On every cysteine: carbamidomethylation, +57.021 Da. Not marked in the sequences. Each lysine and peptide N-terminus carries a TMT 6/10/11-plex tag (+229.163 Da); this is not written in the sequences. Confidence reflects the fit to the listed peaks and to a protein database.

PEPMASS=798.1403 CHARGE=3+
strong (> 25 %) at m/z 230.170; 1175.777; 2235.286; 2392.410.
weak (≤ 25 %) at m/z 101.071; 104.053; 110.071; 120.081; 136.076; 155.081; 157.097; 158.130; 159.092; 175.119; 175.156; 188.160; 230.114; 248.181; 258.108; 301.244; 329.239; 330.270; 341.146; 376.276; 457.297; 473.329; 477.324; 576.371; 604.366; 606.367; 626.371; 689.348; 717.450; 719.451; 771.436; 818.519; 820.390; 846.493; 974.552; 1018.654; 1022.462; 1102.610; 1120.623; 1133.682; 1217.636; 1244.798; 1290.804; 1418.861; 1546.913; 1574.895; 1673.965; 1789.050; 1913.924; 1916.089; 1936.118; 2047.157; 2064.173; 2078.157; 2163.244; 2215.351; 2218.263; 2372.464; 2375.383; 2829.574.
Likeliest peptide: VQFLEQQN(+0.98)KVLETK
Assignment confidence: 99%
Runners-up: none
Modifications: deamidation on N8
Theoretical neutral mass: 2391.3982 Da
Precursor mass error: +0.4 ppm
Explained intensity: 68%
Bonds covered: 13 of 13
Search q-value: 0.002
Fragment ions: 376.276: y1, 477.324: y2, 606.367: y3, 719.451: y4, 818.519: y5, 1175.777: y6, 1290.804: y7, 1418.861: y8, 1546.913: y9, 1789.050: y11, 1936.118: y12, 2064.173: y13, 329.239: b1, 457.297: b2, 604.366: b3, 717.450: b4, 846.493: b5, 974.552: b6, 1102.610: b7, 1217.636: b8, 1574.895: b9, 1673.965: b10, 1916.089: b12, 2047.157: y13-17, 301.244: a1, 576.371: a3, 2392.410: p, 230.114: internal-EQ-28, 258.108: internal-EQ, 101.071: imm(Q), 120.081: imm(F), 230.170: cleaved tag

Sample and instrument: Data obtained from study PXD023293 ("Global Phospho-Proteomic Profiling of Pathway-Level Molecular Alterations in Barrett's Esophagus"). The sample comes from Homo sapiens. Sample details: material: esophageal biopsy; multiplexed: Barrett's esophagus, paired adjacent normal and non-Barrett's control biopsies. Proteolysis was carried out with trypsin. Instrument: Q Exactive HF-X. Multiply charged fragments may be listed at their singly charged m/z, since the data were charge-deconvoluted.